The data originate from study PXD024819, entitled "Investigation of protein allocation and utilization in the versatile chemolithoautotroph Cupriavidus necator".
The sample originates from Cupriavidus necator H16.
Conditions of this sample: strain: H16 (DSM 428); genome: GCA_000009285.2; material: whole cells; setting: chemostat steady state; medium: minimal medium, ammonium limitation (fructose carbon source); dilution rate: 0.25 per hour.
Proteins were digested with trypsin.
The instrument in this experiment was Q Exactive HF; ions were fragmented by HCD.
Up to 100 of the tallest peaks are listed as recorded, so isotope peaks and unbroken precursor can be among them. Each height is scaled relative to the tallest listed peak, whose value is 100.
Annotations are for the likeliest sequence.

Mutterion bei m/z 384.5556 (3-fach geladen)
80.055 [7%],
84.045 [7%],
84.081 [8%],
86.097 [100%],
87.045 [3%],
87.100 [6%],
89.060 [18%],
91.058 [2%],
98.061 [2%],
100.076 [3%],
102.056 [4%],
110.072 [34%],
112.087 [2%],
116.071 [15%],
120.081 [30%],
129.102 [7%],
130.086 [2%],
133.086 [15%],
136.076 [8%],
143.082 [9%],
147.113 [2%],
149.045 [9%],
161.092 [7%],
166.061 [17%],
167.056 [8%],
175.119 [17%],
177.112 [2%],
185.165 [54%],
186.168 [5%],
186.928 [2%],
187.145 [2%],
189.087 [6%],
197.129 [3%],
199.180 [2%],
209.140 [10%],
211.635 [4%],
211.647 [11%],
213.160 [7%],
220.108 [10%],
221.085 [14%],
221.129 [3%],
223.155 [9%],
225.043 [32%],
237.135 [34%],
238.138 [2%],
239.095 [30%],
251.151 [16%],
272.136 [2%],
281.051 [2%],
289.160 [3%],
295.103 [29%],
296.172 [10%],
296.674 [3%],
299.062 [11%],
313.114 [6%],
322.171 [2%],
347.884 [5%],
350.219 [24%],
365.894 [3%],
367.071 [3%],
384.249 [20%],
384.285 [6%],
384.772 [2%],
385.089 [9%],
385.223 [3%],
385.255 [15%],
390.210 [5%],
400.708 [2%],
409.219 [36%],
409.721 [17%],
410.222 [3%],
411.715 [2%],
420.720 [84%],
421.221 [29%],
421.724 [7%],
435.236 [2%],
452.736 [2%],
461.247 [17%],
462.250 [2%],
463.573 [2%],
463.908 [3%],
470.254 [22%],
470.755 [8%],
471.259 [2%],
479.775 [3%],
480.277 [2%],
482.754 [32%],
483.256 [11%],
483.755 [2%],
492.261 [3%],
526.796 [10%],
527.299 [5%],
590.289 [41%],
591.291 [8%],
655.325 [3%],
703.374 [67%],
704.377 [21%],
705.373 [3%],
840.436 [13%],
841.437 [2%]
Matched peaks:
  175.119 y1
  289.160 y2
  390.210 y3
  461.247 y4
  590.289 y5
  703.374 y6
  840.436 y7
  420.720 y7²⁺
  470.254 y8²⁺
  526.796 y9²⁺
  213.160 b2
  272.136 y2-NH3
  411.715 y7-H2O²⁺
  185.165 a2
  209.140 int. VH-CO
  223.155 int. HL-CO
  237.135 int. VH
  251.151 int. HL
  350.219 int. IVH
  84.045 Imm-E-H2O
  86.097 Imm-L/I
  102.056 Imm-E
  110.072 Imm-H
  112.087 Imm-R-NH3
  87.100 Imm-L/I M+1
  186.168 a2 M+1
  238.138 int. VH M+1
  421.221 y7²⁺ M+1
  421.724 y7²⁺ M+2
  462.250 y4 M+1
  470.755 y8²⁺ M+1
  471.259 y8²⁺ M+2
  527.299 y9²⁺ M+1
  591.291 y5 M+1
  704.377 y6 M+1
  705.373 y6 M+2
  841.437 y7 M+1
Assignment: VIVHLEATNR
ID confidence: 99%
Molecular formula: C50H86N16O15; Theoretical neutral mass: 1150.6459 Da; Intensity explained: 56%; Cleavages seen: 9 of 9; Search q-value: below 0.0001; Precursor neutral mass: 1150.645 Da; Residues whose order the peaks leave open: none